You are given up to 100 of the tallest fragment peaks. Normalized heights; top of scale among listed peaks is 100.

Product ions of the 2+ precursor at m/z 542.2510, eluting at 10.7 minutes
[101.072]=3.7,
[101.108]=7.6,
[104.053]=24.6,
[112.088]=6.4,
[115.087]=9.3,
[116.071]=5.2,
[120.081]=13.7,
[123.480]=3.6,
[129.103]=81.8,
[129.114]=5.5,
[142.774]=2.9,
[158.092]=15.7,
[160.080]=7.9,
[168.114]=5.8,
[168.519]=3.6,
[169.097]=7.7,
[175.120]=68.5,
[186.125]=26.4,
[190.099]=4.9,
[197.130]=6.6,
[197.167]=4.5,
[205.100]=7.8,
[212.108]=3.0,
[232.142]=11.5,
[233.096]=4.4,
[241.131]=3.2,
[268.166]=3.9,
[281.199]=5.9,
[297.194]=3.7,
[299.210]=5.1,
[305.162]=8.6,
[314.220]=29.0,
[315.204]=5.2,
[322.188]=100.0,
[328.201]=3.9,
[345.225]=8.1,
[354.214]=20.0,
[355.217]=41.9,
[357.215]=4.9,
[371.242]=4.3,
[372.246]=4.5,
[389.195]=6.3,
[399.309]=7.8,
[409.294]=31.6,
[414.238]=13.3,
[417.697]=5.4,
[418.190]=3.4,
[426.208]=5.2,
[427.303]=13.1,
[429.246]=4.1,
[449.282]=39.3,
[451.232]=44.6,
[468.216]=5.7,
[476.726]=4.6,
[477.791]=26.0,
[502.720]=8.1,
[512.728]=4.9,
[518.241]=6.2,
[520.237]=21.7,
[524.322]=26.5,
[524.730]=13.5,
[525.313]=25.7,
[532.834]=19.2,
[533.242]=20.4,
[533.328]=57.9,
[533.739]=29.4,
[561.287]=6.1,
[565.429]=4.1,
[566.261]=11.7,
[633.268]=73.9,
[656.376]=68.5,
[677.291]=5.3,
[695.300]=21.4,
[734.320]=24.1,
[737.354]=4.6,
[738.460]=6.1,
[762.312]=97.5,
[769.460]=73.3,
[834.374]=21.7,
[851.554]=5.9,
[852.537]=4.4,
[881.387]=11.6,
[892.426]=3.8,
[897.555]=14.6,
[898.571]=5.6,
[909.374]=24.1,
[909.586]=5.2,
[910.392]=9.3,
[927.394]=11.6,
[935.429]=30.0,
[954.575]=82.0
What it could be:
#1 MTREDEFR	0.99
Calculated monoisotopic mass: 1082.4815 Da; Share of listed intensity explained: 42%; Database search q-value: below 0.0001; Protein match: DNA-binding response regulator (DVU_0259, Q72FF5); Organism: Nitratidesulfovibrio vulgaris
Annotated peaks: 175.120 y1, 322.188 y2, 451.232 y3, 566.261 y4, 695.300 y5, 426.208 y6(2+), 476.726 y7(2+), 233.096 b2, 389.195 b3, 518.241 b4, 633.268 b5, 762.312 b6, 909.374 b7, 158.092 y1-17, 305.162 y2-17, 677.291 y5-18, 834.374 y6-17, 935.429 y7-17, 468.216 y7-17(2+), 205.100 a2, 734.320 a6, 881.387 a7, 533.242 precursor-18(2+), 533.739 precursor-17(2+), 104.053 imm. M, 112.088 imm. R-17, 120.081 imm. F, 129.114 imm. R
Apparently also in the isolation window: KGKLDPVIGR (2+), giving 186.125 b2, 232.142 y2, 314.220 b3, 345.225 y3, 427.303 b4, 656.376 y6, 769.460 y7, 897.555 y8, 954.575 y9

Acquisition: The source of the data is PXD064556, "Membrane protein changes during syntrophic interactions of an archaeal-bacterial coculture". The study's record names Nitratidesulfovibrio vulgaris str. Hildenborough and Methanococcus maripaludis S2. Conditions of this sample: material: whole cells; medium: CCMA medium, anaerobic, 37 °C; time: stationary phase. Proteins were proteolysed with trypsin. The mass spectrometer used was Orbitrap Exploris 480, with HCD as the fragmentation method.